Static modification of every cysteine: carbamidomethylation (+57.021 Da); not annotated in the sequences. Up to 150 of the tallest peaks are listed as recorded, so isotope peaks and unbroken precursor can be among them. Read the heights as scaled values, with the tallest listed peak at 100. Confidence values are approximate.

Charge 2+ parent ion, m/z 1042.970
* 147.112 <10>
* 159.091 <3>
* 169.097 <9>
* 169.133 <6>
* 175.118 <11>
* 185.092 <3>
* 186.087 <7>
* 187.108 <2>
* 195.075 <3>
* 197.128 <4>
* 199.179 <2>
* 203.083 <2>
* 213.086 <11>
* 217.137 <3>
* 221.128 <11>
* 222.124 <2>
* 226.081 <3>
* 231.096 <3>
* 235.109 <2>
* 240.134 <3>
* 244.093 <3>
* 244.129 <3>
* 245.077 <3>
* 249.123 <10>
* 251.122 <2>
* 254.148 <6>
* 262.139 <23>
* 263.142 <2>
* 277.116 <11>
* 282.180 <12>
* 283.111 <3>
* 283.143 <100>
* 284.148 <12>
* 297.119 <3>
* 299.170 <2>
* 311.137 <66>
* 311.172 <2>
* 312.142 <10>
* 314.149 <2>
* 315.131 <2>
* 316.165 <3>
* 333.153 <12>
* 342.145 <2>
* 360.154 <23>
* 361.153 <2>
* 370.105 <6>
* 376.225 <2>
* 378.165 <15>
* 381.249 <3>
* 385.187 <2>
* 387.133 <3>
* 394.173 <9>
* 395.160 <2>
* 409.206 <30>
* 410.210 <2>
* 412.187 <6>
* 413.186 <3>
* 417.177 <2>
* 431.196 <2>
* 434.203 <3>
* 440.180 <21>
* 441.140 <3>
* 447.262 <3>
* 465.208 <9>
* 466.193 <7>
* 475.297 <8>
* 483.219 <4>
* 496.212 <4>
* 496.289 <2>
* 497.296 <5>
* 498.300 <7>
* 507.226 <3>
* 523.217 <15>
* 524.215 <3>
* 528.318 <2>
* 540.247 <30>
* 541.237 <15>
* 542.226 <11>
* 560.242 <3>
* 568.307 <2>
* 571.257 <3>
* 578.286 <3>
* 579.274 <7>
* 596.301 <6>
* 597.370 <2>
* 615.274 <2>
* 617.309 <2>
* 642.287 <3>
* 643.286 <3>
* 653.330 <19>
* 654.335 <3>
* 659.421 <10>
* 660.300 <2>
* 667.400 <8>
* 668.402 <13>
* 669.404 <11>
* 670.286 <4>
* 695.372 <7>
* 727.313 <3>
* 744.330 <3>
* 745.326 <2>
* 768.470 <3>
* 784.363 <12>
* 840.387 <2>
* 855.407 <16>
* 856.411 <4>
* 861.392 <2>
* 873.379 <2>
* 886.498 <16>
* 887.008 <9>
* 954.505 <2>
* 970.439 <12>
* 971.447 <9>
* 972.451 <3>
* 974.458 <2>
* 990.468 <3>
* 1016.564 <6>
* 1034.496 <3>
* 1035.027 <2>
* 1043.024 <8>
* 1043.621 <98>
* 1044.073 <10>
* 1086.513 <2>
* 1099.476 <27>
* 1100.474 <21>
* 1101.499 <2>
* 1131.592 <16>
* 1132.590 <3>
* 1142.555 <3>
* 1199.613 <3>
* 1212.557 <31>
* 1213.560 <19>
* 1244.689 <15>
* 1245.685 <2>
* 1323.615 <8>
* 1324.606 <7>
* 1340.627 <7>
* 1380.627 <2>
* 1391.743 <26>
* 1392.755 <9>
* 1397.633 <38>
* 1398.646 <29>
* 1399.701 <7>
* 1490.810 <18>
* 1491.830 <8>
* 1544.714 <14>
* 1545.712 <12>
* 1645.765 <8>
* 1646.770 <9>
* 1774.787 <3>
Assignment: YFETFGQIEDAMLMFDK
Assignment confidence: 99%
Modifications: none
Formula: C96H137N19O29S2
Calculated mass: 2083.9271 Da
Matched intensity: 56%
Bonds covered: 15 of 16
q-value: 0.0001
Protein match: RRM domain-containing protein (TRIADDRAFT_28865, B3S4I1)
Observed mass: 2083.925 Da
Order not fixed by the main ion series: Y1-F2
Peak identities: 147.112 y1, 262.139 y2, 409.206 y3, 540.247 y4, 653.330 y5, 784.363 y6, 855.407 y7, 970.439 y8, 1099.476 y9, 1212.557 y10, 1340.627 y11, 1397.633 y12, 1544.714 y13, 1645.765 y14, 1774.787 y15, 311.137 b2, 440.180 b3, 873.379 b7, 244.129 y2-H2O, 1380.627 y12-NH3, 523.217 b4-H2O, 670.286 b5-H2O, 727.313 b6-H2O, 283.143 a2, 412.187 a3, 186.087 internal GQ, 203.083 internal AM, 213.086 internal ET-H2O, 221.128 internal TF-CO, 231.096 internal ET, 245.077 internal ED, 249.123 internal TF, 277.116 internal FE, 299.170 internal GQI, 316.165 internal AML, 333.153 internal FGQ, 360.154 internal FET-H2O, 378.165 internal FET, 431.196 internal DAML, 434.203 internal TFGQ, 507.226 internal LMFD, 263.142 y2 iso1, 284.148 a2 iso1, 312.142 b2 iso1, 410.210 y3 iso1, 524.215 b4-H2O iso1, 654.335 y5 iso1, 856.411 y7 iso1, 971.447 y8 iso1, 972.451 y8 iso2, 1100.474 y9 iso1, 1213.560 y10 iso1, 1398.646 y12 iso1, 1545.712 y13 iso1, 1646.770 y14 iso1

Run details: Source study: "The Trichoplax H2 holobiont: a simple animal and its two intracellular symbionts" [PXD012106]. The sample analysed here came from Trichoplax sp. H2. Cleavage enzyme: trypsin. Instrument: Q Exactive (fragmentation by HCD).